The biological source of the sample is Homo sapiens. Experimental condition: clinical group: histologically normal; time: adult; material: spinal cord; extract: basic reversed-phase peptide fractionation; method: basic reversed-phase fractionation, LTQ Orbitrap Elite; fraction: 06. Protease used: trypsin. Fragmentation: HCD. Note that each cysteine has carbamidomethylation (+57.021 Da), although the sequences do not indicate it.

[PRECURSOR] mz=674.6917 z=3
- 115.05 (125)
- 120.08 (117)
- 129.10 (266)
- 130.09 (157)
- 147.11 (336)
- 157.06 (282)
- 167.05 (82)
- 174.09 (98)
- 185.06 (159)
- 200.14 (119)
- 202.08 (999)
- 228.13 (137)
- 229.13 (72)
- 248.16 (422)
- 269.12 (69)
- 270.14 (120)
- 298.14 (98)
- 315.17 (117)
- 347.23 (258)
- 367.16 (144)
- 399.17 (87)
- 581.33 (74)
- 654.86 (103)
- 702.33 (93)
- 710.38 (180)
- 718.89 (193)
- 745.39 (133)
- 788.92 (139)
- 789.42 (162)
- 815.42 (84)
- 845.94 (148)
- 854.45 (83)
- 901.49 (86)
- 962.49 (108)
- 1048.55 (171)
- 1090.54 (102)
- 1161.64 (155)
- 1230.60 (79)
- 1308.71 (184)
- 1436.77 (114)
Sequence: SNLNR[+0.9840]QFLFRPWDVTK
Match confidence: 95%
Chemical formula: C93H140N26O25
Theoretical neutral mass: 2021.0483 Da
Error: +2.5 ppm
Backbone bonds with an ion: 11 of 15
Protein: Ubiquitin-like modifier-activating enzyme 1 (UBA1, P22314)
Position in protein: 511-526
Taxon: Homo sapiens
Identified fragments:
147.11	y1
248.16	y2
347.23	y3
745.39	y6
901.49	y7
1048.55	y8
1161.64	y9
581.33	y9^2
1308.71	y10
654.86	y10^2
1436.77	y11
718.89	y11^2
854.45	y13^2
202.08	b2
315.17	b3
129.10	y1-H2O
130.09	y1-NH3
710.38	y11-NH3^2
788.92	y12-NH3^2
845.94	y13-NH3^2
185.06	b2-NH3
298.14	b3-NH3
174.09	a2
200.14	internal NL-CO
228.13	internal NL
399.17	internal PWD
120.08	immonium F
789.42	y12-NH3^2 13C